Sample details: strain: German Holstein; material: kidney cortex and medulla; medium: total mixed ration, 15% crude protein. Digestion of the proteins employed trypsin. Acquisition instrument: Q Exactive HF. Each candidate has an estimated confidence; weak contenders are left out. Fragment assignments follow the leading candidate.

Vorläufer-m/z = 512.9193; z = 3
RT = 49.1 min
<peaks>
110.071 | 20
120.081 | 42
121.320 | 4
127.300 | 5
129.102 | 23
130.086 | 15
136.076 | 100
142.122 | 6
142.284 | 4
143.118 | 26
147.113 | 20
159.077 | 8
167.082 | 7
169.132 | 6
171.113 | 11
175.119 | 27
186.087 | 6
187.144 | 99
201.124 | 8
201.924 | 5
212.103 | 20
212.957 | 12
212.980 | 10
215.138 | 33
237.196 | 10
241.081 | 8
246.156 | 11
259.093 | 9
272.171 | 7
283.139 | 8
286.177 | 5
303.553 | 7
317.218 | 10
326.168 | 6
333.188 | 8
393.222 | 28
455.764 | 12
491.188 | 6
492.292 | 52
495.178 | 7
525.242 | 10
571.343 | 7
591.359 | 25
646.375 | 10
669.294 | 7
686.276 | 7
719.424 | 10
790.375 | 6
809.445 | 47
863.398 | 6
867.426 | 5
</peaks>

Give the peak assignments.
y1 +R	175.119
y2 +A	246.156
y3 +F	393.222
y4 +V	492.292
y5 +V	591.359
y6 +Q	719.424
b2 +EE	259.093
b2-H2O	241.081
b6-H2O	686.276
int. PNA	283.139
int. PNANQ	525.242
imm(F)	120.081
imm(Y)	136.076

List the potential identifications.
EEYPNANQVVFAR
Chance of being right: 99%

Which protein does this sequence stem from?
Endoplasmic reticulum resident protein 44 (ERP44, Q3T0L2), residues 77 to 89.

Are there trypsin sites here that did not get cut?
The peptide contains none.

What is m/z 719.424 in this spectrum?
m/z 719.424 is due to y6, that is, the last 6 residues (QVVFAR), charge 1+.

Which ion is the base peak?
Peak m/z 136.076 -> imm(Y): the immonium ion of tyrosine.